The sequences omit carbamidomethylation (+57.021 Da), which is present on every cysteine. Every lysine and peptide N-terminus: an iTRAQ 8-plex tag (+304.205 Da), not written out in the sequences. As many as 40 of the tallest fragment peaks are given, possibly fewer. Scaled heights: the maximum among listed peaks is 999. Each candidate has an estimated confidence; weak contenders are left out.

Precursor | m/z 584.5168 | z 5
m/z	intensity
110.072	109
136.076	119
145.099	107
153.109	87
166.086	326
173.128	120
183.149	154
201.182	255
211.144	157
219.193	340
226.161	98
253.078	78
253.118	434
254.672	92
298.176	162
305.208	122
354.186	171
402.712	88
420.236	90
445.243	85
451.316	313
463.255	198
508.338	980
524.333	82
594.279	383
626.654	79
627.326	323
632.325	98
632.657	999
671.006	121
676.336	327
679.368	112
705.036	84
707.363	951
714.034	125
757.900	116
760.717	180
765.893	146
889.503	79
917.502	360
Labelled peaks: 451.316 = y1, 226.161 = y1++, 508.338 = y2, 254.672 = y2++, 420.236 = b1, 757.900 = b8++, 627.326 = b11+++, 676.336 = b12+++, 714.034 = b13+++, 110.072 = imm H
Best candidate: DGFIDKDDLHDM(ox)LASLGK
Assignment confidence: strong, 90%
Modifications: oxidation on M12; Formula: C107[13C]21H208N31[15N]3O40S; Precursor error: -5.0 ppm; Bond coverage: 7 of 17; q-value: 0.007; Organism: Penaeus vannamei

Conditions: The sample comes from Penaeus vannamei. Sample details: material: hepatopancreas; treatment: white spot syndrome virus infection; time: 12 h post infection. The digestion used trypsin. Spectra were acquired on Q Exactive HF.